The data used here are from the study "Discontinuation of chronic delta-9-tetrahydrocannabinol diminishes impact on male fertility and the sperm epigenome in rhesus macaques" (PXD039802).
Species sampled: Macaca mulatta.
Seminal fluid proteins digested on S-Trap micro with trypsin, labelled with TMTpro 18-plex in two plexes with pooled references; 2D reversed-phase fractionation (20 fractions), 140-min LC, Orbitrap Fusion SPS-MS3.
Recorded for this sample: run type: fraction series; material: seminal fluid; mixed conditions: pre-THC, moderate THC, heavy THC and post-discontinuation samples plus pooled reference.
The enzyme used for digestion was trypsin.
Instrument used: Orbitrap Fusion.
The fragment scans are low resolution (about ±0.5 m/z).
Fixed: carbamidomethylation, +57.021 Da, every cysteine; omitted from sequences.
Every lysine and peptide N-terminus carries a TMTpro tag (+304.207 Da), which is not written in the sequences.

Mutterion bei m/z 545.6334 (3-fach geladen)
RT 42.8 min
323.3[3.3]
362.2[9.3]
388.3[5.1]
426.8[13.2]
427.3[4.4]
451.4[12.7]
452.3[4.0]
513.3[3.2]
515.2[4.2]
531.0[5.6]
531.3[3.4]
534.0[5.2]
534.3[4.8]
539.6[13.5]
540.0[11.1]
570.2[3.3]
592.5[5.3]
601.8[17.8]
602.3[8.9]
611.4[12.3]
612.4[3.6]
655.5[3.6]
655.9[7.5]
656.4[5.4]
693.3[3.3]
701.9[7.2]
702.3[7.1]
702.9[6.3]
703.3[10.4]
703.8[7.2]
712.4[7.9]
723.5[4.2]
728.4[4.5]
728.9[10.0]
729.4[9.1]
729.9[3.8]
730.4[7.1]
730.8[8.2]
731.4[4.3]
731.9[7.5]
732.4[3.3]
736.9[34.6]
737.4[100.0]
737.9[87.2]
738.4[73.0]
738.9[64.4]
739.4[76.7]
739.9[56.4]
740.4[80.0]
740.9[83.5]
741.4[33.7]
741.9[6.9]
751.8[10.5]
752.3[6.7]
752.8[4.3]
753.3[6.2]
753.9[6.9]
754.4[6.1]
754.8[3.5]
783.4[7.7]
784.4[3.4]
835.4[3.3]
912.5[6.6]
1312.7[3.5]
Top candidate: FRDEATCK
How sure: strong
Formula: C58[13C]14H117N15[15N]4O21S | Theoretical neutral mass: 1633.8743 Da | Bond coverage: 6 of 7 | Species: Macaca mulatta | Precursor neutral mass: 1633.878 Da | Order taken from the database: R2-D3
Fragment annotation: 451.4 [y1] | 611.4 [y2] | 712.4 [y3] | 783.4 [y4] | 912.5 [y5] | 592.5 [y7++] | 723.5 [b3] | 362.2 [b3++] | 426.8 [b4++] | 539.6 [p-H2O+++] | 612.4 [y2 isotope] | 784.4 [y4 isotope]